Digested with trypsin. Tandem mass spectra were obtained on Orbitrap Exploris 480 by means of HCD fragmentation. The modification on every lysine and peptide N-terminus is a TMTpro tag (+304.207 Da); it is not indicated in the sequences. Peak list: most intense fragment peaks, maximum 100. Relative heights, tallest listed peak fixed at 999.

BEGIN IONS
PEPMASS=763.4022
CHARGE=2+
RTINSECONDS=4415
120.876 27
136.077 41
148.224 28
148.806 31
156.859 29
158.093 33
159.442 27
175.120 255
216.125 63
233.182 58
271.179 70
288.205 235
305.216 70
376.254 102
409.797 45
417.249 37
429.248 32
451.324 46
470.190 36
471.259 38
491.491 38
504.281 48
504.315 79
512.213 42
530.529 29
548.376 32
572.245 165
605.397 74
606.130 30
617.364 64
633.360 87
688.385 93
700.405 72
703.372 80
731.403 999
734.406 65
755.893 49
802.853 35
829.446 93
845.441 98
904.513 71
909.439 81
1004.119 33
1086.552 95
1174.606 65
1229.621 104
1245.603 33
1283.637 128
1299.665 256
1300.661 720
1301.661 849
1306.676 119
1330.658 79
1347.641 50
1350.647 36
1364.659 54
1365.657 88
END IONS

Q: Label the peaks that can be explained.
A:
* 175.120 = y1+
* 288.205 = y2+
* 417.249 = y3+
* 504.281 = y4+
* 617.364 = y5+
* 376.254 = b1+
* 504.315 = b2+
* 633.360 = b3+
* 909.439 = b5+
* 158.093 = y1-NH3+
* 271.179 = y2-NH3+
* 700.405 = y6-CH4SO+
* 829.446 = y7-CH4SO+
* 1086.552 = y9-CH4SO+
* 845.441 = b5-CH4SO+
* 1174.606 = b8-CH4SO+
* 731.403 = p-CH4SO++
* 305.216 = tag ion

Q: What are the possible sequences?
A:
1. AQEEM(+15.99)ISELR [very strong, 99%]

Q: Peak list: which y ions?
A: y1, y2, y3, y4 and y5.